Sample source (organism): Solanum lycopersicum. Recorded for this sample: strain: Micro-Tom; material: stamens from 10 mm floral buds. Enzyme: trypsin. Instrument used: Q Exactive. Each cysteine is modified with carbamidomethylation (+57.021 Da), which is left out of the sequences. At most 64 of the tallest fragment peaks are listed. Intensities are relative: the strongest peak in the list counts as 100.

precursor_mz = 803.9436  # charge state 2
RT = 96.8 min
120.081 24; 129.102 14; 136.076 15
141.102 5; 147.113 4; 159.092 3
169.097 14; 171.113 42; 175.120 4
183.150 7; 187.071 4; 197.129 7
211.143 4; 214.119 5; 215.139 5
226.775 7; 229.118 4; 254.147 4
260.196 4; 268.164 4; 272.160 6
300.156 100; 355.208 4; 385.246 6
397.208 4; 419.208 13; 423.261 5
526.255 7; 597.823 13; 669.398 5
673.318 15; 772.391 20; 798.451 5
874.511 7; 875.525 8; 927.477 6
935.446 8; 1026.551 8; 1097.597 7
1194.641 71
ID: IGEIPAVEEFVYLK
Match probability: 99%
Close rivals: none close
Formula: C77H119N15O22
Theoretical neutral mass: 1605.8654 Da
Error: +4.5 ppm
Share of listed intensity explained: 79%
Bond coverage: 10 of 13
From protein: D-3-phosphoglycerate dehydrogenase (LOC101254848, A0A3Q7IFP1)
Location: 583-596
Organism: Solanum lycopersicum
Order taken from the database: I1-G2, F10-V11
Ion assignments:
120.081 24 "imm(F)"; 129.102 14 "y1-H2O"; 136.076 15 "imm(Y)"
141.102 5 "int(PA-CO)"; 147.113 4 "y1"; 159.092 3 "?"
169.097 14 "int(PA)"; 171.113 42 "b2"; 175.120 4 "?"
183.150 7 "int(IP-CO)"; 187.071 4 "int(GE)"; 197.129 7 "?"
211.143 4 "int(IP)"; 214.119 5 "?"; 215.139 5 "?"
226.775 7 "?"; 229.118 4 "int(VE)"; 254.147 4 "?"
260.196 4 "y2"; 268.164 4 "int(PAV)"; 272.160 6 "a3"
300.156 100 "b3"; 355.208 4 "?"; 385.246 6 "?"
397.208 4 "int(GEIP)"; 419.208 13 "?"; 423.261 5 "y3"
526.255 7 "int(PAVEE)"; 597.823 13 "y10^2+"; 669.398 5 "y5"
673.318 15 "int(PAVEEF)"; 772.391 20 "?"; 798.451 5 "?"
874.511 7 "?"; 875.525 8 "?"; 927.477 6 "y7"
935.446 8 "?"; 1026.551 8 "y8"; 1097.597 7 "y9"
1194.641 71 "y10"